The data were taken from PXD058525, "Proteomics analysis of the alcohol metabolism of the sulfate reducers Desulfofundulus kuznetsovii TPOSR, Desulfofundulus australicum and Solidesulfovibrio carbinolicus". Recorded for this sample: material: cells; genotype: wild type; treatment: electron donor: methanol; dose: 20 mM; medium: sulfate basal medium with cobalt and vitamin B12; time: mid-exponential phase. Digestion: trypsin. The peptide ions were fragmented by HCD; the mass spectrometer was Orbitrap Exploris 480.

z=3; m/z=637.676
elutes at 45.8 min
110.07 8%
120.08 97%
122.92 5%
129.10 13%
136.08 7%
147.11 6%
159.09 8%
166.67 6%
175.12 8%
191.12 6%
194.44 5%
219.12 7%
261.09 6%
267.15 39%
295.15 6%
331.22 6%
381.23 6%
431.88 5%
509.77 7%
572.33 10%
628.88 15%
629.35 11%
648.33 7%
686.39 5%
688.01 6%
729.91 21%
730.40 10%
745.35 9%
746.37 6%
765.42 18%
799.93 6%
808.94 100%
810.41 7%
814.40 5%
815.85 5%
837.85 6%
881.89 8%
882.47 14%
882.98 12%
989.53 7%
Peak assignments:
175.12	y1 +R
331.22	y2 +R
572.33	y10(2+)
628.88	y11(2+) +I
686.39	y12(2+) +D
729.91	y13(2+) +S
765.42	y14(2+) +A
808.94	y15(2+) +S
882.47	y16(2+) +F
295.15	b2 +FF
799.93	y15-H2O(2+)
267.15	a2
120.08	imm. F
ID: FFSASDIVGTAIEIERR
Certainty: high, 99%
Could also be: none
PTMs: none | Calculated mass: 1909.9898 Da | Intensity explained: 64% | Backbone bonds with an ion: 9 of 16 | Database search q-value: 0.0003 | Stretches of unproven order: V8-E15